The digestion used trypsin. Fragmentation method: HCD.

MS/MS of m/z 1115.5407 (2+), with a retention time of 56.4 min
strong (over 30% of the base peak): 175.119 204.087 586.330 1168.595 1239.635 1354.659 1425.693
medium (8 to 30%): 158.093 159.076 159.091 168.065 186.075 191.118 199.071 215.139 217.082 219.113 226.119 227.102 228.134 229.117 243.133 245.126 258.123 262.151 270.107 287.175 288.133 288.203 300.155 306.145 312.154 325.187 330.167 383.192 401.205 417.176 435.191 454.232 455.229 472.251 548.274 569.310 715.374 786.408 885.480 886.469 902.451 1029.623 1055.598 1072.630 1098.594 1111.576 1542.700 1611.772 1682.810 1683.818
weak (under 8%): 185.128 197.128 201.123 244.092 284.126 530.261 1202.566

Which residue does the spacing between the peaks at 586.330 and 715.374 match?
Observed difference: 129.044. Matching residue: glutamate (E). Residue mass: 129.043.

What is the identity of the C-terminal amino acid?
Arginine, R.

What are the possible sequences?
FASELAWADAGPEVAEPQVSR
Confidence in the match: high

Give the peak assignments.
158.093 → y1-NH3+
159.076 → AS internal
159.091 → Imm-W
175.119 → y1+
185.128 → LA internal
191.118 → a2+
199.071 → SE-H2O internal
201.123 → EV-CO internal
215.139 → EL-CO internal
217.082 → SE internal
219.113 → b2+
226.119 → PQ internal
227.102 → PE internal
228.134 → QV internal
229.117 → EV internal
243.133 → EL internal
244.092 → DAG internal
245.126 → y2-NH3+
258.123 → AW internal
262.151 → y2+
284.126 → GPE internal
288.133 → b3-H2O+
300.155 → EVA internal
306.145 → b3+
312.154 → SEL-H2O internal
325.187 → PQV internal
330.167 → SEL internal
383.192 → GPEV internal
401.205 → ASEL internal
417.176 → b4-H2O+
435.191 → b4+
454.232 → EPQV internal
472.251 → y4-NH3+
530.261 → b5-H2O+
548.274 → b5+
569.310 → y5-NH3+
586.330 → y5+
715.374 → y6+
786.408 → y7+
885.480 → y8+
1111.576 → y10+
1168.595 → y11+
1239.635 → y12+
1354.659 → y13+
1425.693 → y14+
1611.772 → y15+
1682.810 → y16+
1683.818 → y16+ 13C

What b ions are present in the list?
b2, b3, b4 and b5.

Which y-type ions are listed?
y1, y2, y5, y6, y7, y8, y10, y11, y12, y13, y14, y15 and y16.

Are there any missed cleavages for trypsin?
Missed sites: 0.

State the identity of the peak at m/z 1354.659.
At m/z 1354.659: y13+, corresponding to the last 13 residues (DAGPEVAEPQVSR), charge 1+.